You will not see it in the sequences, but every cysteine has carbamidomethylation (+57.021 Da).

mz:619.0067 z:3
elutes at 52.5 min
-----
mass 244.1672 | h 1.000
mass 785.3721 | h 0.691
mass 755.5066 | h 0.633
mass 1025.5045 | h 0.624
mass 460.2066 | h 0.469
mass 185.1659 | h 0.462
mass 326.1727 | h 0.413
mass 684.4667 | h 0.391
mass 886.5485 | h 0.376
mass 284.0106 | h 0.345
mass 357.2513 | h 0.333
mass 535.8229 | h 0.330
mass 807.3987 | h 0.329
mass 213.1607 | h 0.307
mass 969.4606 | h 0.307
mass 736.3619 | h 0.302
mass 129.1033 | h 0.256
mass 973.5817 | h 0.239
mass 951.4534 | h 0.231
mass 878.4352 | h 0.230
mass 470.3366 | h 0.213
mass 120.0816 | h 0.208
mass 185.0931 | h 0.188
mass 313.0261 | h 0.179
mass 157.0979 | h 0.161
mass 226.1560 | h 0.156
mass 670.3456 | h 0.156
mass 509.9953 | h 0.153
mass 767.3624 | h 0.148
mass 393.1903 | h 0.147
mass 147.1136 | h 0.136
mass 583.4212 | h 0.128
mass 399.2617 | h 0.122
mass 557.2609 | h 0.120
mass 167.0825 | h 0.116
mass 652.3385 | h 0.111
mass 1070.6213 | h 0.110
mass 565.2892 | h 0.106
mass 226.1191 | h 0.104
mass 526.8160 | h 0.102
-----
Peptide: DKDTPLDPSMATLILPK
Assignment confidence: secure, 99%
Modified residues: none; Precursor error: +9.4 ppm; Bond coverage: 13 of 16; Protein: Cytosolic carboxypeptidase 2 (AGBL2, Q5U5Z8); Residues: 823-839; Species: Homo sapiens; Measured neutral mass: 1853.998 Da
Fragment ions:
y1-H2O: 129.1033
y1: 147.1136
int(PS-CO): 157.0979
int(PS-H2O): 167.0825
int(PS): 185.0931
b2-H2O: 226.1191
y2-H2O: 226.1560
y2: 244.1672
int(PLD): 326.1727
y3: 357.2513
b7(2+): 393.1903
int(ATLI): 399.2617
b4: 460.2066
y4: 470.3366
y10-H2O(2+): 526.8160
y10(2+): 535.8229
b5: 557.2609
y5: 583.4212
b6-H2O: 652.3385
b6: 670.3456
y6: 684.4667
y7: 755.5066
b7-H2O: 767.3624
b7: 785.3721
y8: 886.5485
b9-H2O: 951.4534
b9: 969.4606
y9: 973.5817

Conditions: Sample origin: Homo sapiens. Cleaved with trypsin. The peptide ions were fragmented by HCD.